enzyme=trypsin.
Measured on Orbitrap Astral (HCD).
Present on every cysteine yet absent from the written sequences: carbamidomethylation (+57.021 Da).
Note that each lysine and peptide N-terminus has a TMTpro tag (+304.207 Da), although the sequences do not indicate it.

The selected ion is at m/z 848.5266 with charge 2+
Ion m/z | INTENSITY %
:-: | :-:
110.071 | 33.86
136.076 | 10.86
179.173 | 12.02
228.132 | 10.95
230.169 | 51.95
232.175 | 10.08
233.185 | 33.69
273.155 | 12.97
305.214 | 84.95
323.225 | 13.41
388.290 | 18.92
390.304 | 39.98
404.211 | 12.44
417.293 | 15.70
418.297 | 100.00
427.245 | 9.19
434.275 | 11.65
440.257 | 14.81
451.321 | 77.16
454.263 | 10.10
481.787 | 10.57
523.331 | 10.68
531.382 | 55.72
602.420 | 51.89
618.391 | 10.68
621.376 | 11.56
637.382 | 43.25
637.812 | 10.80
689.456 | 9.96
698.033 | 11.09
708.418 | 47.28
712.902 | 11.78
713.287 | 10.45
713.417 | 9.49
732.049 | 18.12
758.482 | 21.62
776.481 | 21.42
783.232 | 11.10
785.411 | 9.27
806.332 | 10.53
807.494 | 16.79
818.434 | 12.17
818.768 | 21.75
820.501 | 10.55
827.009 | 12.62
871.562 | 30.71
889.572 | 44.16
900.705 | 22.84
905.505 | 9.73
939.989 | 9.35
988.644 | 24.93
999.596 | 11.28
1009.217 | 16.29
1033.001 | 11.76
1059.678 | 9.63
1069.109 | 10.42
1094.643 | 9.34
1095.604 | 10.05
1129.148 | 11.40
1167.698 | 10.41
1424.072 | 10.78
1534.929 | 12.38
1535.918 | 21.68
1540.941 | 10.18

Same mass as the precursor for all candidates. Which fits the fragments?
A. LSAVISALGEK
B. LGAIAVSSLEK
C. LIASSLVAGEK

C - LIASSLVAGEK. Matching the b and y ions to the spectrum gives 4 for A, 2 for B and 13 for C.

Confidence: 0.99
Explained peaks: [(418.297, "b1"), (305.214, "whole tag"), (451.321, "y1"), (531.382, "b2"), (602.420, "b3"), (708.418, "y4"), (889.572, "b6"), (637.382, "y3"), (390.304, "a1"), (871.562, "b6-H2O"), (988.644, "b7"), (758.482, "b5-H2O"), (776.481, "b5"), (807.494, "y5"), (228.132, "int. VAG"), (689.456, "b4"), (1059.678, "b8"), (1094.643, "y8")]